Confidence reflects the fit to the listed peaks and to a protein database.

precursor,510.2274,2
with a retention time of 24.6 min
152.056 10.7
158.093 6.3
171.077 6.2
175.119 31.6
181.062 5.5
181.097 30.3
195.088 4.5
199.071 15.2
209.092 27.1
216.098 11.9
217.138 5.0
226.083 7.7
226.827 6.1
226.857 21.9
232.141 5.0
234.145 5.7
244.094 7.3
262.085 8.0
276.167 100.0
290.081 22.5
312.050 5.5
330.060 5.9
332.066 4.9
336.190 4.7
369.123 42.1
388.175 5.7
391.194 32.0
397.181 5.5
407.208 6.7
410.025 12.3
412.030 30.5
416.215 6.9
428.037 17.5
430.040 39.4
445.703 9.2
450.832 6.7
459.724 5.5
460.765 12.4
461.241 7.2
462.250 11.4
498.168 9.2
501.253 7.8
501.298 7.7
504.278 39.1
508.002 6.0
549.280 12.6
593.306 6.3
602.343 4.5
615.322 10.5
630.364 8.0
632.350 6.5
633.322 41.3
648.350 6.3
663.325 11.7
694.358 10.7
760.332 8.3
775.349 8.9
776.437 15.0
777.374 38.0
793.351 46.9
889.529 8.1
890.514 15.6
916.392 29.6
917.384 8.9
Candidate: EPC(+57.02)ELDTR (firm)
Mods: carbamidomethylation on C3; Formula: C40H66N12O17S; Mass error: +1.3 ppm; Share of listed intensity explained: 44%; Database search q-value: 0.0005; Neutral mass: 1018.440 Da; Order not fixed by the main ion series: none
Fragment ions:
152.056 10.7 ?
158.093 6.3 y1-NH3+
171.077 6.2 ?
175.119 31.6 y1+
181.062 5.5 ?
181.097 30.3 ?
195.088 4.5 ?
199.071 15.2 ?
209.092 27.1 b2-H2O+
216.098 11.9 ?
217.138 5.0 ?
226.083 7.7 ?
226.827 6.1 ?
226.857 21.9 ?
232.141 5.0 ?
234.145 5.7 ?
244.094 7.3 ?
262.085 8.0 internal C(+57.02)E-CO
276.167 100.0 y2+
290.081 22.5 internal C(+57.02)E
312.050 5.5 ?
330.060 5.9 ?
332.066 4.9 ?
336.190 4.7 ?
369.123 42.1 b3-H2O+
388.175 5.7 y6-H2O++
391.194 32.0 y3+
397.181 5.5 y6++
407.208 6.7 ?
410.025 12.3 ?
412.030 30.5 ?
416.215 6.9 ?
428.037 17.5 ?
430.040 39.4 ?
445.703 9.2 y7++
450.832 6.7 ?
459.724 5.5 ?
460.765 12.4 ?
461.241 7.2 ?
462.250 11.4 ?
498.168 9.2 b4-H2O+
501.253 7.8 ?
501.298 7.7 ?
504.278 39.1 y4+
508.002 6.0 ?
549.280 12.6 ?
593.306 6.3 ?
602.343 4.5 ?
615.322 10.5 ?
630.364 8.0 ?
632.350 6.5 ?
633.322 41.3 y5+
648.350 6.3 ?
663.325 11.7 ?
694.358 10.7 ?
760.332 8.3 ?
775.349 8.9 ?
776.437 15.0 ?
777.374 38.0 ?
793.351 46.9 y6+
889.529 8.1 ?
890.514 15.6 ?
916.392 29.6 ?
917.384 8.9 ?

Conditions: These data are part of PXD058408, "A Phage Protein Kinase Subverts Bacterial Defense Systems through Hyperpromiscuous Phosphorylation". Origin (species): Escherichia coli. Conditions of this sample: material: cells. The proteins underwent trypsin digestion. Note that fragmentation was by HCD.